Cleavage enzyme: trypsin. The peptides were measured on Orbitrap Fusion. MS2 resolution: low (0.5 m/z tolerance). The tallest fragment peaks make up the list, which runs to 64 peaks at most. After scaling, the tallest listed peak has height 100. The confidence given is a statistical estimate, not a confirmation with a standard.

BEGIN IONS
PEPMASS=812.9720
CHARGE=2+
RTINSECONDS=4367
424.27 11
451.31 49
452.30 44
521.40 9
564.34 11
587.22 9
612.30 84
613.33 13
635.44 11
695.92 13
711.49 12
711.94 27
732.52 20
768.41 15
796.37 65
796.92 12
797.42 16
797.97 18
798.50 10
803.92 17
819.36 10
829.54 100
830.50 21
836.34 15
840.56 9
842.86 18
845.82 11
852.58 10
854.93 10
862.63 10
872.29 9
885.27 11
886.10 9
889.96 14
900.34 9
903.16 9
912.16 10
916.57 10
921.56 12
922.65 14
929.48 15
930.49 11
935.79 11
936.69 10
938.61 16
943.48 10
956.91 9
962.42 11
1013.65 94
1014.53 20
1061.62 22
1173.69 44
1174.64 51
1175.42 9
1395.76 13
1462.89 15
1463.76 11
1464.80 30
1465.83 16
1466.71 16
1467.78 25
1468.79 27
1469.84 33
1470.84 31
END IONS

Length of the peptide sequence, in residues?
It has 9 residues.

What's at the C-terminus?
Lysine, written K.

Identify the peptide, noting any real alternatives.
1. [+304.2071]-FC[+57.0215]PSPPALK[+304.2071] (prob. 0.99)

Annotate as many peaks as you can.
y_5 829.54
y_7 1013.65
b_2 612.30
b_4 796.37
b_8 1174.64
y_1 451.31
y_8 1173.69
b_7 1061.62
y_5 M+1 830.50
y_7 M+1 1014.53
y_4 732.52
precursor-H2O^2 803.92
a_4 768.41
b_2 M+1 613.33
y_2 564.34
y_3 635.44
a_1 424.27
y_6 916.57

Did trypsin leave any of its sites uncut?
None present.

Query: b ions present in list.
b2, b4, b7 and b8.

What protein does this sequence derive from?
Complement component C7 (C7, A0A1D5Q0A8), residues 582 to 590; number of other genes with the same peptide: 1.

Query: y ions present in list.
y1, y2, y3, y4, y5, y6, y7 and y8.